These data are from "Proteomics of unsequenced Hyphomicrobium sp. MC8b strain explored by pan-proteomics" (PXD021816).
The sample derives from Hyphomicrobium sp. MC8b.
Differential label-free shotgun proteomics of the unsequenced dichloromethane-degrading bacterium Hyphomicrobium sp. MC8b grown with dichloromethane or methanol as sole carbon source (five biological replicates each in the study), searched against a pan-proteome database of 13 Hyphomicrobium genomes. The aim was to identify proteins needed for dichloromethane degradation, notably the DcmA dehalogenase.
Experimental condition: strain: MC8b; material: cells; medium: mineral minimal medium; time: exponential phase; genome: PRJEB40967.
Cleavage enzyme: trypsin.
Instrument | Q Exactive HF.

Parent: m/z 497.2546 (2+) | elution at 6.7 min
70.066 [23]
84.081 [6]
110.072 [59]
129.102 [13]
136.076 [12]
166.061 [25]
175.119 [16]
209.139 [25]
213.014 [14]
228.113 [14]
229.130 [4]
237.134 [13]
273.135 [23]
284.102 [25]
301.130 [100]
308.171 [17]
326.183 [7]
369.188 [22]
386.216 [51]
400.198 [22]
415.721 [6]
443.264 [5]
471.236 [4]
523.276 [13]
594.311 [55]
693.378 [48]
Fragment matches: 70.066 is immonium P; 110.072 is immonium H; 136.076 is immonium Y; 175.119 is y1; 209.139 is int HV-CO; 237.134 is int HV; 273.135 is a2; 301.130 is b2; 308.171 is int HVA; 369.188 is y4-NH3; 386.216 is y4; 400.198 is b3; 415.721 is y8++; 471.236 is b4; 523.276 is y5; 594.311 is y6; 693.378 is y7
Sequences that fit:
* YHVAHPGGR, 0.99
Mods: none
Elemental formula: C44H64N16O11
Theoretical neutral mass: 992.4940 Da
Bonds covered: 6 of 8
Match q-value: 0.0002
Protein: Uncharacterized conserved protein, DUF2126 family (SAMN04488557_3179, A0A1I7NS88)
Location: 1040-1048
Observed mass: 992.495 Da
Order not shown by the fragments: P6-G8